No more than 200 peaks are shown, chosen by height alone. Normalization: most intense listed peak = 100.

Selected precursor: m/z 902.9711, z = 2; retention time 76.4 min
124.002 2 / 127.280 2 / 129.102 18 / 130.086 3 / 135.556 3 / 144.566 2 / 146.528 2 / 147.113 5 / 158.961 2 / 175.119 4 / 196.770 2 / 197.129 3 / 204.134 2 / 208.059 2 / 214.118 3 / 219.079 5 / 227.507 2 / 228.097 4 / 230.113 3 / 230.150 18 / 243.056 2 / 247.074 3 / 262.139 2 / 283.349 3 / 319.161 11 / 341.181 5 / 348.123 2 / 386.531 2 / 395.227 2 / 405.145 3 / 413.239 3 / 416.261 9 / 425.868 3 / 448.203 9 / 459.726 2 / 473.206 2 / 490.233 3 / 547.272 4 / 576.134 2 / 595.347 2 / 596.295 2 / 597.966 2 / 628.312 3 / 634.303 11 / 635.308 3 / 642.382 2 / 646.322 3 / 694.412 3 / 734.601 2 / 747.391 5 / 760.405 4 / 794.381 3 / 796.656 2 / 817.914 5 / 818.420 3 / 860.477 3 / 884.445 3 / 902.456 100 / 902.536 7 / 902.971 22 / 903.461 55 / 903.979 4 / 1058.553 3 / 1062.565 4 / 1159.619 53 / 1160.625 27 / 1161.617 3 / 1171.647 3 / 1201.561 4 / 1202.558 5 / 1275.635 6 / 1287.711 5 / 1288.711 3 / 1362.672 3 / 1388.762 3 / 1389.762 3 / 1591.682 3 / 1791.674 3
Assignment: IGN(deam)MTKPTTIISVEGDK [98%]
Mods: deamidation on N3; Bonds covered: 14 of 16; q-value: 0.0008; Protein match: Cellular retinoic acid-binding protein 1 (A0A8C4EBW9); Species: Dicentrarchus labrax; Neutral mass: 1803.928 Da; Order not shown by the fragments: I1-G2
Fragment ions: 129.102 is y1-H2O, 130.086 is y1-NH3, 147.113 is y1, 219.079 is int(N(deam)M-CO), 230.150 is int(TK), 247.074 is int(N(deam)M), 262.139 is y2, 319.161 is y3, 348.123 is int(N(deam)MT), 405.145 is int(GN(deam)MT), 413.239 is int(PTTI), 448.203 is y4, 547.272 is y5, 628.312 is b6-H2O, 634.303 is y6, 635.308 is y6 13C, 646.322 is b6, 747.391 is y7, 760.405 is y14++, 817.914 is y15++, 818.420 is y15++ 13C, 860.477 is y8, 902.971 is precursor++, 1058.553 is b10, 1062.565 is y10, 1159.619 is y11, 1160.625 is y11 13C, 1171.647 is b11, 1287.711 is y12, 1288.711 is y12 13C, 1388.762 is y13, 1389.762 is y13 13C

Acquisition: The sample material stems from Dicentrarchus labrax. Sample conditions: material: liver; time: 85 days of feeding. Digested with trypsin. Tandem mass spectra were obtained on Q Exactive.